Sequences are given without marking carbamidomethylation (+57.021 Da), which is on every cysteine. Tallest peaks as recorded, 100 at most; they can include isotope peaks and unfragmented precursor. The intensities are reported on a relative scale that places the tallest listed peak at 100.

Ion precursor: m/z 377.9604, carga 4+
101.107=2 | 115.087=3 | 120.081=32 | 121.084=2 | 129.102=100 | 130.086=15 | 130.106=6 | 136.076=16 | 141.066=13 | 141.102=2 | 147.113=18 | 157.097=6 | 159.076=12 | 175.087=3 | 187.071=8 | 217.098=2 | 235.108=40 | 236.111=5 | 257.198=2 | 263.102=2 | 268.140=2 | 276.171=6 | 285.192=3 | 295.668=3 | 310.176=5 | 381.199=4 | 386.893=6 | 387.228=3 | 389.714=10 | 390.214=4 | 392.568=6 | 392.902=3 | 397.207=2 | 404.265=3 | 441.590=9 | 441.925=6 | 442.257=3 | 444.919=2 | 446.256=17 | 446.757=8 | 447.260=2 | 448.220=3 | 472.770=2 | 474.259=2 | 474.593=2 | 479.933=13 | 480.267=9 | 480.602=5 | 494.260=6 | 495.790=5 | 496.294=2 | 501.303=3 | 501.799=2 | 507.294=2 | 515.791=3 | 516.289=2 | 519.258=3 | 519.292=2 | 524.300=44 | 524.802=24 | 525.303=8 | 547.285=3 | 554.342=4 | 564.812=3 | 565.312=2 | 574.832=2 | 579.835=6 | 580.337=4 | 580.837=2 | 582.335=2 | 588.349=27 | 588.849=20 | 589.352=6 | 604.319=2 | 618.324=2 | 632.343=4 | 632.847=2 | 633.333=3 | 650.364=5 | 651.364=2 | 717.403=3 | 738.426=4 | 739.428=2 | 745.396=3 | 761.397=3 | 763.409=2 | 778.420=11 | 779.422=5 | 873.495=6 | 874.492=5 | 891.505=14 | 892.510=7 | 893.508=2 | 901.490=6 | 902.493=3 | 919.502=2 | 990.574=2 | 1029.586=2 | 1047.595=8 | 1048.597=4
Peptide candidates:
1. ADFKGVLQRPSYK, probability 99%
PTMs: none; Elemental formula: C69H109N19O19; Matched intensity: 85%; Bonds covered: 12 of 12; From protein: Segment polarity protein dishevelled homolog DVL-3 (DVL3, Q92997); Protein positions: 31-43; Organism: Homo sapiens
Labelled peaks: 101.107 [immonium K], 120.081 [immonium F], 121.084 [immonium F iso1], 129.102 [y1-H2O+], 130.086 [y1-NH3+], 130.106 [y1-H2O+ iso1], 136.076 [immonium Y], 147.113 [y1+], 157.097 [int(GV)], 159.076 [a2+], 187.071 [b2+], 235.108 [int(DF-CO)], 236.111 [int(DF-CO) iso1], 263.102 [int(DF)], 276.171 [int(FK)], 285.192 [int(KGV)], 310.176 [y2+], 381.199 [y6-NH3++], 389.714 [y6++], 390.214 [y6++ iso1], 392.568 [y10+++], 392.902 [y10+++ iso1], 397.207 [y3+], 441.590 [y11+++], 441.925 [y11+++ iso1], 442.257 [y11+++ iso2], 446.256 [y7++], 446.757 [y7++ iso1], 447.260 [y7++ iso2], 448.220 [int(DFKG)], 479.933 [y12+++], 480.267 [y12+++ iso1], 480.602 [y12+++ iso2], 494.260 [y4+], 495.790 [y8++], 496.294 [y8++ iso1], 515.791 [y9-NH3++], 516.289 [y9-NH3++ iso1], 519.258 [b5+], 524.300 [y9++], 524.802 [y9++ iso1], 525.303 [y9++ iso2], 579.835 [y10-NH3++], 580.337 [y10-NH3++ iso1], 580.837 [y10-NH3++ iso2], 588.349 [y10++], 588.849 [y10++ iso1], 589.352 [y10++ iso2], 618.324 [b6+], 633.333 [y5-NH3+], 650.364 [y5+], 651.364 [y5+ iso1], 761.397 [y6-NH3+], 778.420 [y6+], 779.422 [y6+ iso1], 873.495 [y7-H2O+], 874.492 [y7-H2O+ iso1], 891.505 [y7+], 892.510 [y7+ iso1], 893.508 [y7+ iso2], 990.574 [y8+], 1029.586 [y9-H2O+], 1047.595 [y9+], 1048.597 [y9+ iso1]

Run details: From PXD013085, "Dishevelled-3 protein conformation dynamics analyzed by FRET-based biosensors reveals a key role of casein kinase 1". The sample under study is from Homo sapiens. The sample: strain: HEK293; material: immunoprecipitated FLAG-DVL3 gel band from cells; genotype: FLAG-DVL3 overexpression; extract: in-gel trypsin/chymotrypsin digest, unenriched; method: nanoLC-MS/MS DDA HCD, 65 min gradient. Protease for the digest: trypsin. Ions fragmented via HCD.